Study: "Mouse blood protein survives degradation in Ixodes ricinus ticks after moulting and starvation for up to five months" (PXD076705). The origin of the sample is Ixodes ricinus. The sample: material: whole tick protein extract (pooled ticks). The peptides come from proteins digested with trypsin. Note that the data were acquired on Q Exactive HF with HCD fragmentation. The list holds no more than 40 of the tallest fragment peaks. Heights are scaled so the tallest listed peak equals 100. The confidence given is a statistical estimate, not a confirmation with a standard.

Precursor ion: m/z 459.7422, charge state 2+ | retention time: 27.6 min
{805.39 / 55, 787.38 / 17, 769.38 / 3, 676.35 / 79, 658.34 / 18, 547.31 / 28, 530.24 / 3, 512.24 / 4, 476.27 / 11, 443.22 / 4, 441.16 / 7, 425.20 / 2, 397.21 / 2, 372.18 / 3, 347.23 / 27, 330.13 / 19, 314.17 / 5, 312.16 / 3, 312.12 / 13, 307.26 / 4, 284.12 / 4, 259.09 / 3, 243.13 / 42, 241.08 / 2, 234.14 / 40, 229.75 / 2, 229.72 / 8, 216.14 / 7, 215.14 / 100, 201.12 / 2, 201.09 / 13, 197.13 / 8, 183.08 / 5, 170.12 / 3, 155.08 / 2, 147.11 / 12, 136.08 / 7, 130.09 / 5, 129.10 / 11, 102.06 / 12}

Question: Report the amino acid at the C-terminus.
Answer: K, lysine.

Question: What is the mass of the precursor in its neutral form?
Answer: Mass (neutral) 917.470 Da, computed as (m/z − 1.00728) × 2.

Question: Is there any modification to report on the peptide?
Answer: None to report.

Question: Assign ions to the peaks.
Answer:
102.06: E immonium
129.10: y1-H2O
130.09: y1-NH3
147.11: y1
183.08: internal EA-H2O
201.09: internal EA
201.12: internal LS
215.14: a2
216.14: y2-H2O
234.14: y2
241.08: internal EE-H2O
243.13: b2
259.09: internal EE
312.12: internal EEA-H2O
314.17: internal AEL
330.13: internal EEA
347.23: y3
372.18: b3
425.20: b4-H2O
443.22: b4
476.27: y4
547.31: y5
658.34: y6-H2O
676.35: y6
787.38: y7-H2O
805.39: y7

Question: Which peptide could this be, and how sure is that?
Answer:
1. LEEAELSK - 99%

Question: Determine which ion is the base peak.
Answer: Assignment for m/z 215.14: a2, i.e. the first 2 residues (LE), charge 1+, minus CO.

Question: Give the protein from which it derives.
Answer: Hemelipoglyco-carrier protein CP3 (cp3, A0A0D3RJ94), residues 110 to 117; number of other genes with the same peptide: 4.

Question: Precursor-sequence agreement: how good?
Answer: We calculate m/z 459.7426, so the error is -0.8 ppm.